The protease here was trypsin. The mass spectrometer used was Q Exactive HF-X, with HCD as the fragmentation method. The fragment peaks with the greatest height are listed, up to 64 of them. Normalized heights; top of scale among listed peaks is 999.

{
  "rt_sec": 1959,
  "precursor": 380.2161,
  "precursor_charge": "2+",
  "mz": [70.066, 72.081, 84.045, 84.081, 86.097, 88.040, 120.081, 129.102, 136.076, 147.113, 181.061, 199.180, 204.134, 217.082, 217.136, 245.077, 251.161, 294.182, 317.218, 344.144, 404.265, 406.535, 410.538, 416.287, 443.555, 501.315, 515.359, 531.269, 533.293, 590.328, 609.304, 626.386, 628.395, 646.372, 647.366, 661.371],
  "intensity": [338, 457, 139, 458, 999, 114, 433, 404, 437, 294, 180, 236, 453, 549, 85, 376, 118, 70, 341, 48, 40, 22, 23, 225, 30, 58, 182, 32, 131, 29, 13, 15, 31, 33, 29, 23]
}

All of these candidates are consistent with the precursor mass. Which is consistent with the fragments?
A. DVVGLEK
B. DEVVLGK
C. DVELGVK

B. Matched b and y ion counts: 1 for A, 7 for B and 3 for C.

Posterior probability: 99%
Assigned peaks: y1 = 147.113 | y2 = 204.134 | y3 = 317.218 | y4 = 416.287 | y5 = 515.359 | b2 = 245.077 | b3 = 344.144 | y1-H2O = 129.102 | y6-H2O = 626.386 | a1 = 88.040 | a2 = 217.082 | imm V = 72.081 | imm E-H2O = 84.045 | imm K-NH3 = 84.081 | imm L/I = 86.097